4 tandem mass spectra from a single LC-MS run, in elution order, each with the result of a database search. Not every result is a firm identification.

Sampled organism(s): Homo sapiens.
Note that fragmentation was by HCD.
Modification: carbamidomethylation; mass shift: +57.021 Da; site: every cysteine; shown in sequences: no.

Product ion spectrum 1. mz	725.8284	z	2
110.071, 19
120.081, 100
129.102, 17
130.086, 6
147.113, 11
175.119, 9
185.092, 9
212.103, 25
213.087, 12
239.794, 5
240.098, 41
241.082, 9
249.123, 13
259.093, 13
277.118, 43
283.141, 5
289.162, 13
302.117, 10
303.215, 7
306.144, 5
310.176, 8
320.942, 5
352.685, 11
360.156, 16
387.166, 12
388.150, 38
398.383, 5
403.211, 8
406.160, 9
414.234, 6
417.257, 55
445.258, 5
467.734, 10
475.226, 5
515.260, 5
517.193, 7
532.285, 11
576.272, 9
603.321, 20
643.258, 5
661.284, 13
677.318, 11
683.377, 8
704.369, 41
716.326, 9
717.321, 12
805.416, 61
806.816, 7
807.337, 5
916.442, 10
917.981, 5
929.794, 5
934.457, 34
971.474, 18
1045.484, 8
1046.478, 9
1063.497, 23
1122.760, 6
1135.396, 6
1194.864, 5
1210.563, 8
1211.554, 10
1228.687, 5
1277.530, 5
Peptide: [Gln->pyro-Glu]-QEFEETTADNRK, 99%
Matched intensity: 65%; Bond coverage: 10 of 11; Source protein: Myelin P2 protein (PMP2, P02689)
Annotated peaks: {"imm(F)": 120.081, "y1-H2O": 129.102, "y1-NH3": 130.086, "y1": 147.113, "a2": 213.087, "b2": 241.082, "internal-EF-CO": 249.123, "internal-EE": 259.093, "internal-EF": 277.118, "y2": 303.215, "y6++": 352.685, "a3": 360.156, "b3": 388.150, "y7++": 403.211, "internal-EFE": 406.160, "y3": 417.257, "y8++": 467.734, "y4-NH3": 515.260, "b4": 517.193, "y4": 532.285, "y5": 603.321, "y6": 704.369, "y7": 805.416, "y8-H2O": 916.442, "y8": 934.457, "y9-H2O": 1045.484, "y9-NH3": 1046.478, "y9": 1063.497, "y10": 1210.563}

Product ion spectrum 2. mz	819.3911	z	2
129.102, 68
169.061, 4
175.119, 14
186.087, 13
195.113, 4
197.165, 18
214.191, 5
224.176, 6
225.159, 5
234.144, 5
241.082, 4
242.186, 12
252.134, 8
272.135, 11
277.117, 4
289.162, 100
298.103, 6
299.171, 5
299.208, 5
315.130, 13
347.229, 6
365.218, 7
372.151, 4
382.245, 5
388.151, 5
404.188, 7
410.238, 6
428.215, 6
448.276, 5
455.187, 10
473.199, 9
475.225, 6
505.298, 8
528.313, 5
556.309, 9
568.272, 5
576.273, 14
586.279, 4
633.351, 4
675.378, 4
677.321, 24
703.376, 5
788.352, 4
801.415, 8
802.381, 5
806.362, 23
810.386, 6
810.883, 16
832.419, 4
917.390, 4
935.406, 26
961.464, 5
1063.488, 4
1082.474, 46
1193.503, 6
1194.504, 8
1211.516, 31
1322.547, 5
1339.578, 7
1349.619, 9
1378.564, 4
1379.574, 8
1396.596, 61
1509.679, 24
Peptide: KLGQEFEETTADNR, 99%
Matched intensity: 73%; Bond coverage: 13 of 13; Source protein: Myelin P2 protein (PMP2, P02689)
Annotated peaks: {"y1": 175.119, "internal-GQ": 186.087, "a2": 214.191, "b2-H2O": 224.176, "b2-NH3": 225.159, "b2": 242.186, "y2-NH3": 272.135, "internal-EF": 277.117, "y2": 289.162, "internal-LGQ": 299.171, "b3": 299.208, "internal-GQE": 315.130, "y3": 404.188, "b4-NH3": 410.238, "internal-LGQE": 428.215, "y4": 475.225, "a5": 528.313, "b5": 556.309, "y5": 576.273, "a6": 675.378, "y6": 677.321, "b6": 703.376, "y7-H2O": 788.352, "y7": 806.362, "p-H2O++": 810.386, "p-NH3++": 810.883, "b7": 832.419, "y8-H2O": 917.390, "y8": 935.406, "b8": 961.464, "y9": 1082.474, "y10-H2O": 1193.503, "y10-H2O M+1": 1194.504, "y10": 1211.516, "y11-NH3": 1322.547, "y11": 1339.578, "b12": 1349.619, "y12-NH3": 1379.574, "y12": 1396.596, "y13": 1509.679}

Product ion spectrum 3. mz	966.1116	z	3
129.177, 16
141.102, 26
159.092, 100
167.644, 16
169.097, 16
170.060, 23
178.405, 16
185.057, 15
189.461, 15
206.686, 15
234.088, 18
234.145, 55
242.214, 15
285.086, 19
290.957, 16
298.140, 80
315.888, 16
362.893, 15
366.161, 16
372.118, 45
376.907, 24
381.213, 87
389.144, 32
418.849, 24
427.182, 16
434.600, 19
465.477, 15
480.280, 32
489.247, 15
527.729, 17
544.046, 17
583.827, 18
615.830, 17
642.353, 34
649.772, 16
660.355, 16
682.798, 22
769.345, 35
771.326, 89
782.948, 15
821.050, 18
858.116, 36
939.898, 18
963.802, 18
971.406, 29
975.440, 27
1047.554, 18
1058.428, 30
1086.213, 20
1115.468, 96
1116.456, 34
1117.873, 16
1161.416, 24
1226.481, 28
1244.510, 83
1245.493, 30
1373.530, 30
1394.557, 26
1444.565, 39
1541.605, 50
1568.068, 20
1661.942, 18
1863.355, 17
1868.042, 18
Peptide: [Acetyl]-VPYPISLRWNSPAEEGSSDCEVFSK, 90%
Matched intensity: 45%; Bond coverage: 11 of 24; Source protein: Heat shock 70 kDa protein 4 (HSPA4, P34932)
Annotated peaks: {"imm(W)": 159.092, "y2": 234.145, "internal-PAE": 298.140, "y3": 381.213, "internal-PAEE": 427.182, "y4": 480.280, "y6": 769.345, "y14++": 771.326, "y8": 971.406, "y9": 1058.428, "y10": 1115.468, "y11-H2O": 1226.481, "y11": 1244.510, "y12": 1373.530, "y13": 1444.565}

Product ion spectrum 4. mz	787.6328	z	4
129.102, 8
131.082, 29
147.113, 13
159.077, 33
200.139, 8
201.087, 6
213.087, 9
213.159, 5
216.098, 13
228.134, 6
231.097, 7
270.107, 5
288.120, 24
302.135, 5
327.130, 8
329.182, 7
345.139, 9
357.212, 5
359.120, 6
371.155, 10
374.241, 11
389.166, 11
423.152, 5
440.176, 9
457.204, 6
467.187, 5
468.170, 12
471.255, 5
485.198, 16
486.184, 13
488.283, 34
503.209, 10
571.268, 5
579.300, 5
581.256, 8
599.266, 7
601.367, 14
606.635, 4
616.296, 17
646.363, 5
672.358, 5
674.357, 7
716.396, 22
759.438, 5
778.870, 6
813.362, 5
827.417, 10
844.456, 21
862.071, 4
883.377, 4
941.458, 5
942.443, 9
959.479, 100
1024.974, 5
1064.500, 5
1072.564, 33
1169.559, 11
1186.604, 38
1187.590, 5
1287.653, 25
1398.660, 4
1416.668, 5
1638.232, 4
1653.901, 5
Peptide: M[Oxidation]QKGQQMLARCPKSAETNIDQDINNLK, 75%; alternatively MQKGQQM[Oxidation]LARCPKSAETNIDQDINNLK, 15%
Localization is not certain.
Source protein: Dystonin (DST, Q03001)
Annotated peaks for the leading candidate: {"y1-H2O": 129.102, "internal-SA-CO": 131.082, "y1": 147.113, "internal-SA": 159.077, "internal-NI-CO": 200.139, "internal-AE": 201.087, "internal-ET-H2O": 213.087, "internal-TN": 216.098, "internal-NI": 228.134, "internal-ET": 231.097, "internal-SAE-H2O": 270.107, "internal-SAE": 288.120, "internal-AET": 302.135, "internal-ETN-H2O": 327.130, "internal-TNI": 329.182, "internal-ETN": 345.139, "y3-NH3": 357.212, "internal-DQD": 359.120, "y3": 374.241, "internal-SAET": 389.166, "internal-DINN": 457.204, "y4-NH3": 471.255, "y4": 488.283, "b5-H2O": 571.268, "y5": 601.367, "y6": 716.396, "y7": 844.456, "y8": 959.479, "y9": 1072.564, "y10": 1186.604, "y11": 1287.653}